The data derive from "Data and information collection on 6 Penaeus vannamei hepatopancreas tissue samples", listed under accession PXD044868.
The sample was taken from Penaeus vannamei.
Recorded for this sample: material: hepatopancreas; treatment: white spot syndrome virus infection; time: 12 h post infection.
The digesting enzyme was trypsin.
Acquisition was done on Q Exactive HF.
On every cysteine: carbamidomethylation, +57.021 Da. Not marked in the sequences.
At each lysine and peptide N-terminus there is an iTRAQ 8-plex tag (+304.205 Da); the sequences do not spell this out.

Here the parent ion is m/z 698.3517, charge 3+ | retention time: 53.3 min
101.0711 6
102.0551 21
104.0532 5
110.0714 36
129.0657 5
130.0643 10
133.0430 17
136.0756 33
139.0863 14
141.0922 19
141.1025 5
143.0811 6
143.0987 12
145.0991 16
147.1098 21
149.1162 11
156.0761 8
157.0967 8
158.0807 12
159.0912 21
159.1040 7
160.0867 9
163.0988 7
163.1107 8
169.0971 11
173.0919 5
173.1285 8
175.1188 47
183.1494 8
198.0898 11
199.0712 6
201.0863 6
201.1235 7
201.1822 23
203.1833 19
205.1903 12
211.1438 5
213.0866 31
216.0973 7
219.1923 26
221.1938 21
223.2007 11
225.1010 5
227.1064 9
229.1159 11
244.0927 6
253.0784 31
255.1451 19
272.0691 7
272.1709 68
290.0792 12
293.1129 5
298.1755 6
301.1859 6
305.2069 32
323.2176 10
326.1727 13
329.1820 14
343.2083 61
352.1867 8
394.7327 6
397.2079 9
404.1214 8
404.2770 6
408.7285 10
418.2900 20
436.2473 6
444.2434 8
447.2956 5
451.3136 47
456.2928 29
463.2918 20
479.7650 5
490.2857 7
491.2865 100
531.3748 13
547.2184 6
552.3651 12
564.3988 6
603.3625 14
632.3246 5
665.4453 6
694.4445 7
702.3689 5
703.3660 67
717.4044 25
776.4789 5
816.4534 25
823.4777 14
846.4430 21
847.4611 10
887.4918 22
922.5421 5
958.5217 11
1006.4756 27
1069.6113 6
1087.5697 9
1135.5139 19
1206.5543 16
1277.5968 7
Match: WPDIAAECENFLAPR, 99%
Elemental formula: C87[13C]7H141N24[15N]O27S
Error: -1.0 ppm
Bonds covered: 13 of 14
Measured neutral mass: 2092.033 Da
Residues the ladder does not order: P2-D3
Annotated peaks:
* 491.2865 = b1
* 272.1709 = y2
* 703.3660 = b3
* 343.2083 = y3
* 175.1188 = y1
* 213.0866 = PD internal
* 456.2928 = y4
* 1006.4756 = y8
* 816.4534 = b4
* 717.4044 = y6
* 887.4918 = b5
* 102.0551 = imm. E
* 159.0912 = imm. W
* 846.4430 = y7
* 463.2918 = a1
* 255.1451 = y2-NH3
* 1135.5139 = y9
* 133.0430 = imm. C(cam)
* 1206.5543 = y10
* 603.3625 = y5
* 326.1727 = PDI internal
* 290.0792 = EC internal
* 169.0971 = AP internal
* 229.1159 = DI internal
* 958.5217 = b6
* 397.2079 = PDIA internal
* 1087.5697 = b7
* 404.1214 = CEN internal
* 201.1235 = DI-CO internal
* 272.0691 = EC-H2O internal
* 216.0973 = EN-CO internal
* 1277.5968 = y11
* 201.0863 = AE internal
* 143.0811 = AA internal
* 244.0927 = EN internal
* 141.1025 = AP-CO internal
* 173.0919 = AE-CO internal